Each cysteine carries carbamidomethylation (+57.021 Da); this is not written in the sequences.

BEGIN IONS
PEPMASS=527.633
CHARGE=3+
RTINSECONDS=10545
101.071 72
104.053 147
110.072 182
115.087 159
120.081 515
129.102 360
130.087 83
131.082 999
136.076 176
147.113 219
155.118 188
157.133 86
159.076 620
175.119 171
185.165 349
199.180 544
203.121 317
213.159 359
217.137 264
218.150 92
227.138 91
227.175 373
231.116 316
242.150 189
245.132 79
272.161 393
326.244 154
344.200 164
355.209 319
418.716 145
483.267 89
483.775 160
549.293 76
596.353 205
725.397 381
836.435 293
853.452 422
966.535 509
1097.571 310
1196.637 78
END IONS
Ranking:
1) SALIVMLQELQHAK [0.99]
Calculated mass: 1579.8756 Da
Share of listed intensity explained: 87%
Backbone bonds with an ion: 12 of 13
Observed mass: 1579.877 Da
Peaks accounted for:
mz,ion
147.113,y1
218.150,y2
355.209,y3
483.267,y4
596.353,y5
725.397,y6
853.452,y7
966.535,y8
483.775,y8(2+)
1097.571,y9
549.293,y9(2+)
1196.637,y10
159.076,b2
272.161,b3
129.102,y1-H2O
130.087,y1-NH3
836.435,y7-NH3
418.716,y7-NH3(2+)
131.082,a2
185.165,int IV-CO
199.180,int LI-CO
203.121,int VM-CO
213.159,int IV
217.137,int ML-CO
227.175,int LI
231.116,int VM
242.150,int LQ
245.132,int ML
326.244,int LIV
344.200,int IVM
101.071,immonium Q
104.053,immonium M
110.072,immonium H

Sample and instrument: Proteins were cut into peptides with trypsin. Instrument of acquisition: Q Exactive.